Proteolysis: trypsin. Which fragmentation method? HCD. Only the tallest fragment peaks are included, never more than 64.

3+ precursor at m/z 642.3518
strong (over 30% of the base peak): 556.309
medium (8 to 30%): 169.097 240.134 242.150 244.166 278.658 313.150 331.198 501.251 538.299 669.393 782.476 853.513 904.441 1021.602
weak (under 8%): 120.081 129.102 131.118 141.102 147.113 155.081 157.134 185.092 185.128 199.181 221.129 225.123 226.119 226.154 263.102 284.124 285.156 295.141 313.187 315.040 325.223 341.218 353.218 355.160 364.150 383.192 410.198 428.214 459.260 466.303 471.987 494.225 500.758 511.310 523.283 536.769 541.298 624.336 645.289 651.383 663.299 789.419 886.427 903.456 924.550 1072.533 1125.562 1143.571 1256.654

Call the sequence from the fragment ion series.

The precursor ion at m/z 642.3518 carries charge 3+, so its neutral mass is 1924.034 Da.

Start at 19.018 (water plus a proton) and follow the y series from the C-terminus:
y1 147.113: +128.095 = K
y2 244.166: +97.053 = P
y3 331.198: +87.032 = S
y? 459.260: +128.062 = a gap that may be Q, or A + G (this step gives no order)
y? 556.309: +97.049 = P
y? 669.393: +113.084 = L/I
y? 782.476: +113.083 = L/I
y? 853.513: +71.037 = A
y? 924.550: +71.037 = A
y? 1021.602: +97.052 = P
Interval from the last y ion to the full peptide (MH+): 903.44 = unidentified residues

Take a proton (1.007) as the start and read the b series from the N-terminus:
b2 242.150: +241.143 = a gap that may be L/I + Q (this step gives no order)
b3 313.187: +71.037 = A
b4 428.214: +115.027 = perhaps D
b5 541.298: +113.084 = L/I
b7 789.419: +248.121 = a gap that may be F + T (this step gives no order)
b8 904.441: +115.022 = D
b10 1072.533: +168.092 = a gap that may be A + P (this step gives no order)
b11 1143.571: +71.038 = A
b12 1256.654: +113.083 = L/I

What the steps support is [241.143 Da]A[115.027 Da]L[248.121 Da]DPAALLP[128.062 Da]SPK; they leave the rest open. L stands for leucine or isoleucine, which have the same mass.

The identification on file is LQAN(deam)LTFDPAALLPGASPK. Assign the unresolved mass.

241.143 = LQ (calculated 241.143)
115.027 = N(deam) (calculated 115.027)
248.121 = TF (calculated 248.116)
128.062 = GA (calculated 128.059)
The whole peptide comes to 1924.031 Da, against 1924.034 measured.

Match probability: 99%
Fragment ions: 120.081 -> imm F | 129.102 -> y1-H2O | 141.102 -> int PA-CO | 147.113 -> y1 | 155.081 -> int PG | 157.134 -> int AL-CO | 169.097 -> int PA | 185.092 -> int SP | 185.128 -> int AL | 221.129 -> y5-H2O++ | 225.123 -> b2-NH3 | 226.119 -> int PGA | 226.154 -> y2-H2O | 240.134 -> int PAA | 242.150 -> b2 | 244.166 -> y2 | 263.102 -> int FD | 278.658 -> y6++ | 284.124 -> int DPA | 313.150 -> int PGAS | 313.187 -> b3 | 331.198 -> y3 | 353.218 -> int PAAL | 355.160 -> int DPAA | 364.150 -> int TFD | 428.214 -> b4 | 459.260 -> y5 | 466.303 -> int PAALL | 511.310 -> y11++ | 523.283 -> b5-H2O | 538.299 -> y6-H2O | 541.298 -> b5 | 556.309 -> y6 | 624.336 -> b6-H2O | 651.383 -> y7-H2O | 669.393 -> y7 | 782.476 -> y8 | 789.419 -> b7 | 853.513 -> y9 | 886.427 -> b8-H2O | 904.441 -> b8 | 924.550 -> y10 | 1021.602 -> y11 | 1072.533 -> b10 | 1125.562 -> b11-H2O | 1143.571 -> b11 | 1256.654 -> b12